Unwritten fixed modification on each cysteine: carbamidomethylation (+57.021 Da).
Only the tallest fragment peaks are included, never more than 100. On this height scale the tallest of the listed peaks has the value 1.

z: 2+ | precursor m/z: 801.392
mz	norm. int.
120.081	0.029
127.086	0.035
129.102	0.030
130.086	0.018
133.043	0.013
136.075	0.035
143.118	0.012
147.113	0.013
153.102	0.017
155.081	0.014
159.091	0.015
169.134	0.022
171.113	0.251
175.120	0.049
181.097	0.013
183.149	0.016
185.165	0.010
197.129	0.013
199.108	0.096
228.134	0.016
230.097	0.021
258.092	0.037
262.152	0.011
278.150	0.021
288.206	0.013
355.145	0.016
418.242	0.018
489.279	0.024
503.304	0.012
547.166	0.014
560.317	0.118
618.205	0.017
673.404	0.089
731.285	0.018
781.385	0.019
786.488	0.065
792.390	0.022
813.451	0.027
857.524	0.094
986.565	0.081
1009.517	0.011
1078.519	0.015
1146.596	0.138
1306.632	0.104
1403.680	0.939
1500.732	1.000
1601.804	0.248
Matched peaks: y1 = 175.12, y2 = 262.15, y4 = 418.24, y5 = 489.28, y6 = 560.32, y7 = 673.40, y8 = 786.49, y9 = 857.52, y10 = 986.57, y11 = 1146.60, y12 = 1306.63, y13 = 1403.68, y14 = 1500.73, b2 = 199.11, b2-H2O = 181.10, b3-H2O = 278.15, a2 = 171.11, prec-H2O++ = 792.39, internal-AGV = 228.13, internal-PC-CO = 230.10, internal-PC = 258.09, internal-PPC = 355.15, internal-PCCE = 547.17, internal-PCCEA = 618.21, internal-PCCEAL = 731.29, immonium C(cam) = 133.04
Leading candidate: TPPCCEALIAAGVSR (confident)
Mods: only the fixed ones; Formula: C66H112N20O22S2; Monoisotopic mass: 1600.7701 Da; Observed mass: 1600.769 Da

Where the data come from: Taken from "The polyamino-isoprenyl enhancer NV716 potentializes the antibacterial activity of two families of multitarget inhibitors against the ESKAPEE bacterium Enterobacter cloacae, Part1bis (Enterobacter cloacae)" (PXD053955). The biological source of the sample is Enterobacter cloacae. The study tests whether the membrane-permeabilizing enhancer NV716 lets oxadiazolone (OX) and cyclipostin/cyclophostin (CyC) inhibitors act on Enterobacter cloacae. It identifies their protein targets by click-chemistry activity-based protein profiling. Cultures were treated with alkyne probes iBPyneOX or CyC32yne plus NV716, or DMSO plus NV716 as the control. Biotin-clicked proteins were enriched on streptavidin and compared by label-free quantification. Sample details: strain: ATCC 23355; material: cell lysate; extract: streptavidin enrichment of click-labelled proteins. Protease used: trypsin. Instrument | Q Exactive Plus. Where isotope peaks gave a fragment's charge, it was converted to its singly charged m/z.